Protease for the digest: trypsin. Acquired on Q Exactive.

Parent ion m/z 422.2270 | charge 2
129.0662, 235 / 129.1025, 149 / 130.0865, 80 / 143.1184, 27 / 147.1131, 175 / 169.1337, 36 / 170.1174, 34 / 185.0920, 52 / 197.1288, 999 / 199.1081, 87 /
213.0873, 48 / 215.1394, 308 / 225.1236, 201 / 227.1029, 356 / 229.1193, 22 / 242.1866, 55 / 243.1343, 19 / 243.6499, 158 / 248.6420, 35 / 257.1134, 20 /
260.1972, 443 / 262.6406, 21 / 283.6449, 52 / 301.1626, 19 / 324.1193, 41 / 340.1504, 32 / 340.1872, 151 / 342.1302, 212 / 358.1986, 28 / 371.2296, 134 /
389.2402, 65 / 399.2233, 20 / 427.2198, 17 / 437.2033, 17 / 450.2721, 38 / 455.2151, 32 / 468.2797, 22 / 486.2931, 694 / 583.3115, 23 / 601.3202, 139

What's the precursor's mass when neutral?
Neutral mass = 2 × (m/z − 1.00728) = 842.439 Da.

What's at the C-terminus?
The residue is lysine (K).

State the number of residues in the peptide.
Number of residues: 7.

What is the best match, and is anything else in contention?
#1 ELPDEIK (0.95)

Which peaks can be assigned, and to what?
147.11 = y1 | 260.20 = y2 | 389.24 = y3 | 601.32 = y5 | 301.16 = y5++ | 243.13 = b2 | 340.19 = b3 | 455.22 = b4 | 129.10 = y1-H2O | 130.09 = y1-NH3 | 242.19 = y2-H2O | 371.23 = y3-H2O | 583.31 = y5-H2O | 225.12 = b2-H2O | 437.20 = b4-H2O | 215.14 = a2 | 427.22 = a4 | 324.12 = internal-PDE-H2O | 342.13 = internal-PDE

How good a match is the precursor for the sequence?
Computed m/z 422.2266, giving +1.1 ppm error.

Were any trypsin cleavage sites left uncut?
It has none.

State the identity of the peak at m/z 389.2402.
Ion: y3. m/z: 389.2402. Corresponds to the last 3 residues (EIK), charge 1+.

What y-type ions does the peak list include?
y1, y2, y3 and y5.